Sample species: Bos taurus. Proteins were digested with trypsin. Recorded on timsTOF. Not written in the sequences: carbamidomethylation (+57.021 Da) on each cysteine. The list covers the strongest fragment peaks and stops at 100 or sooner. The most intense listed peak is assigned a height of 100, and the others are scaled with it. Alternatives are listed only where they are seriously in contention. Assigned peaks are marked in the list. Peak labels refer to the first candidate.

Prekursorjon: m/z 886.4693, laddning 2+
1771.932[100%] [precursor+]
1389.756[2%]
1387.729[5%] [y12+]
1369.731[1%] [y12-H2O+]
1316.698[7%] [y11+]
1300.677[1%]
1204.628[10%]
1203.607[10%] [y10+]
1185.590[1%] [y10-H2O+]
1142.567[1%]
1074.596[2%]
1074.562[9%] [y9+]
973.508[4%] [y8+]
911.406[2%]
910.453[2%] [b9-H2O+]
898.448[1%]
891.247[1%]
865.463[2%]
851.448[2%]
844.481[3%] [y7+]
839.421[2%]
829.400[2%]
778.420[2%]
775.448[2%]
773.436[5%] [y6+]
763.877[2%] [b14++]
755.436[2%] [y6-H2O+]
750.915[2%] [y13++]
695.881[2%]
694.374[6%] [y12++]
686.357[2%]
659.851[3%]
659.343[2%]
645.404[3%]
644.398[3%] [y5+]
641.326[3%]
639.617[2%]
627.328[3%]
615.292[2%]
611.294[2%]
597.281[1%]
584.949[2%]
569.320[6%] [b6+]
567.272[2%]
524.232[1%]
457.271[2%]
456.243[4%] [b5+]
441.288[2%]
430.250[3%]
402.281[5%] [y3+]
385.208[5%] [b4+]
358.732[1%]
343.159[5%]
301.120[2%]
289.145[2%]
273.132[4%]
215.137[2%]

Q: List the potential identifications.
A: AEALAIETEAELERVK - confident

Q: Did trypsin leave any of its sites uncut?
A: Number missed: 1, directly after R14.

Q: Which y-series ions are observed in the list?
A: y3, y5, y6, y7, y8, y9, y10, y11, y12 and y13.

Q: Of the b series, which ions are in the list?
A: b4, b5, b6 and b14.

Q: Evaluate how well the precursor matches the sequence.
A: That is an error of -6.9 ppm, since the calculated m/z is 886.4754.